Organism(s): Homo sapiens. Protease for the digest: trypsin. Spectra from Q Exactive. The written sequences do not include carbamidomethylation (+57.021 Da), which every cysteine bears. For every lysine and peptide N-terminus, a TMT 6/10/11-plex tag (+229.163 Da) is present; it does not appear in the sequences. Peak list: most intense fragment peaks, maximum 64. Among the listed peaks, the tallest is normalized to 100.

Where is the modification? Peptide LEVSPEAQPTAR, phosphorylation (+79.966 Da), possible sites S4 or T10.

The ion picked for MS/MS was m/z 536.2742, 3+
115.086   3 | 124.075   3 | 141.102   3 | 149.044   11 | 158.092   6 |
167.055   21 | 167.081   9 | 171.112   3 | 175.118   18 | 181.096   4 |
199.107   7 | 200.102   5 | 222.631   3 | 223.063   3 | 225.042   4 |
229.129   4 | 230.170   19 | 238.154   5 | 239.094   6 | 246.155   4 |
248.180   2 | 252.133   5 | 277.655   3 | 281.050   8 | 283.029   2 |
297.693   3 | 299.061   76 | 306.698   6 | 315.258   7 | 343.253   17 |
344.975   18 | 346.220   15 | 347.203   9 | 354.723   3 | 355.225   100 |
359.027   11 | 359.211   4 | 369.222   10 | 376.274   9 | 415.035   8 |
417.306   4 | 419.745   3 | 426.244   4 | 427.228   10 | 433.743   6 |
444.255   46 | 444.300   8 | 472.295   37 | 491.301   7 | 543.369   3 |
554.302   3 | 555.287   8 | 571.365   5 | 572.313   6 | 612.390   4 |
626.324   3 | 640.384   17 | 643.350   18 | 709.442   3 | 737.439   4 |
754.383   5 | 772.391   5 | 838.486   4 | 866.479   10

A modification at S4 accounts for y3 at 347.203, y4 at 444.255 and y6 at 643.350, whereas one at T10 does not. The position is S4, as in LEVS(ph)PEAQPTAR.

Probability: 99%
Peak annotations: y1-NH3 = 158.092 | y1 = 175.118 | y4^2 = 222.631 | y2-NH3 = 229.129 | tag ion = 230.170 | y2 = 246.155 | y5-H2O^2 = 277.655 | a1 = 315.258 | b1 = 343.253 | y3 = 347.203 | y4-H2O = 426.244 | y4-NH3 = 427.228 | y4 = 444.255 | a2 = 444.300 | b2 = 472.295 | a3 = 543.369 | y5-H2O = 554.302 | y5-NH3 = 555.287 | b3 = 571.365 | y5 = 572.313 | y6-NH3 = 626.324 | b4-H3PO4 = 640.384 | y6 = 643.350 | b5-H3PO4 = 737.439 | y7-H2O = 754.383 | y7 = 772.391 | b6-H3PO4 = 866.479